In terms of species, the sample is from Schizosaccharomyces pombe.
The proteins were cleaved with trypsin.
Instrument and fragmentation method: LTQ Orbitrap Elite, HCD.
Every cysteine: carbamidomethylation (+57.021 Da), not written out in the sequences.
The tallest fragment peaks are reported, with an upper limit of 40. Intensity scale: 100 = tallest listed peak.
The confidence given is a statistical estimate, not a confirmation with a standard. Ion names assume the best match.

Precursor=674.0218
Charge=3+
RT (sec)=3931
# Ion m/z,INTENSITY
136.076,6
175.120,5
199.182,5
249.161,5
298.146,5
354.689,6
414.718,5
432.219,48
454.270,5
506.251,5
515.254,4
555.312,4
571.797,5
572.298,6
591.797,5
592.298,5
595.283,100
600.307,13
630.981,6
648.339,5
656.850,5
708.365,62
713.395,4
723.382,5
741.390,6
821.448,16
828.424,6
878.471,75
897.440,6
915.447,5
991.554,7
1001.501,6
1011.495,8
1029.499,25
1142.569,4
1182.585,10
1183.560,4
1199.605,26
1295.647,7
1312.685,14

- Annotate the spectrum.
  175.120: y1
432.219: y4
595.283: y5
298.146: y5²⁺
708.365: y6
354.689: y6²⁺
821.448: y7
878.471: y8
991.554: y9
454.270: b5
555.312: b6
741.390: b7
828.424: b8
915.447: b9
1029.499: b10
1142.569: b11
1199.605: b12
1312.685: b13
723.382: b7-H2O
897.440: b9-H2O
1011.495: b10-H2O
1182.585: b12-NH3
1295.647: b13-NH3
713.395: a7
1001.501: a10
136.076: Imm-Y

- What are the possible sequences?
  IPTAATWSSNLGLIYGAER
Assignment confidence: 85%
Next best: PITAATWSSNLGLIYGAER (15%)
The peaks leave doubt about the order of one residue pair.